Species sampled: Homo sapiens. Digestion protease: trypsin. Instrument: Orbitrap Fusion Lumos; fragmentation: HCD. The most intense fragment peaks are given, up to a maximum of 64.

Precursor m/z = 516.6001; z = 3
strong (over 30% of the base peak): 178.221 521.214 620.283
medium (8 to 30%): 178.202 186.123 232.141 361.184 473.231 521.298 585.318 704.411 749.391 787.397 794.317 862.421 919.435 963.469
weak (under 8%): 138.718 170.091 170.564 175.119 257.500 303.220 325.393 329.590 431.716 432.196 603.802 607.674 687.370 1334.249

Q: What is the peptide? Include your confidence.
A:
  KVEEVTK[GG]VC[Carbamidomethyl]EGR [99%]

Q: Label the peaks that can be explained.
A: y4 = 521.214 | y5 = 620.283 | y7 = 963.469 | y3 = 361.184 | y2 = 232.141 | y7-H2O++ = 473.231 | y6 = 862.421 | y6++ = 431.716 | y1 = 175.119

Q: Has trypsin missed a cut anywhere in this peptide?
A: Missed after K1; count 1.

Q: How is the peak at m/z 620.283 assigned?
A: The signal at m/z 620.283 is annotated y5: the last 5 residues (VCEGR), charge 1+.

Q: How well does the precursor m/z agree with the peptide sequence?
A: The calculated m/z comes out at 516.5997, for an error of +0.7 ppm.